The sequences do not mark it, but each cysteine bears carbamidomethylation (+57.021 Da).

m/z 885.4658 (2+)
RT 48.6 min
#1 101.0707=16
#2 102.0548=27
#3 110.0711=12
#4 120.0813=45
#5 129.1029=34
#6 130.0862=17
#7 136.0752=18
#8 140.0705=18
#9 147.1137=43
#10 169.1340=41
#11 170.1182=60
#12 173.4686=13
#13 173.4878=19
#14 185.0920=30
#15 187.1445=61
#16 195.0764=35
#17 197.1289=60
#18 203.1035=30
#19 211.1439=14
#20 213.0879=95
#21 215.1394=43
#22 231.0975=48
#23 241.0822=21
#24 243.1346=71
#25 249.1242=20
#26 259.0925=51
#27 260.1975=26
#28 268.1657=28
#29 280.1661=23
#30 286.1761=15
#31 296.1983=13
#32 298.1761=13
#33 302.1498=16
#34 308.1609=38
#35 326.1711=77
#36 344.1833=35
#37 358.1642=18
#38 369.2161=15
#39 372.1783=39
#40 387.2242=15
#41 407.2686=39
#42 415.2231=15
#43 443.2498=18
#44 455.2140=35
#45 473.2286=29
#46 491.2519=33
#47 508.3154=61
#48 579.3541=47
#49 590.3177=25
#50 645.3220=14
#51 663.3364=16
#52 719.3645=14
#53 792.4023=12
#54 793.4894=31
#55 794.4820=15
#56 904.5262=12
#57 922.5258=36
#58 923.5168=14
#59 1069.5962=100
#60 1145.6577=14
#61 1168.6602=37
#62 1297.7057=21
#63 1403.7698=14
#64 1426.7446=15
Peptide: ETLEEVFEK(+86.04)ATFIK
Confidence: 90%
Lower-ranked matches: n/a
Mods: hydroxyisobutyrylation on K9
Chemical formula: C82H128N16O27
Theoretical neutral mass: 1768.9135 Da
Mass error: +2.0 ppm
Intensity explained: 73%
Bond coverage: 12 of 13
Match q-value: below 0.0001
From protein: Nucleolin (Ncl, P09405)
Organism: Mus musculus
Stretches of unproven order: E1-T2
Annotation: a1 at 102.05; imm. F at 120.08; y1-H2O at 129.10; y1-NH3 at 130.09; y1 at 147.11; int. TL-CO at 187.14; int. TL-H2O at 197.13; a2 at 203.10; b2-H2O at 213.09; int. TL at 215.14; b2 at 231.10; int. EE-H2O at 241.08; int. LE at 243.13; int. TF at 249.12; int. EE at 259.09; y2 at 260.20; int. K(+86.04)A at 286.18; b3-H2O at 326.17; b3 at 344.18; int. EEV at 358.16; int. K(+86.04)AT-H2O at 369.22; int. LEE at 372.18; int. K(+86.04)AT at 387.22; y3 at 407.27; int. EK(+86.04)A at 415.22; b4-H2O at 455.21; b4 at 473.23; int. FEK(+86.04) at 491.25; y4 at 508.32; y5 at 579.35; int. VFEK(+86.04) at 590.32; y6 at 793.49; y7-H2O at 904.53; y7 at 922.53; y8 at 1069.60; y9 at 1168.66; y10 at 1297.71; y11 at 1426.74

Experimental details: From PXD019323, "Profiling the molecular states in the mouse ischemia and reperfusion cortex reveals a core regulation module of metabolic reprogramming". The sample was prepared from Mus musculus. Protease: trypsin. How were the spectra acquired? On Q Exactive Plus, using HCD.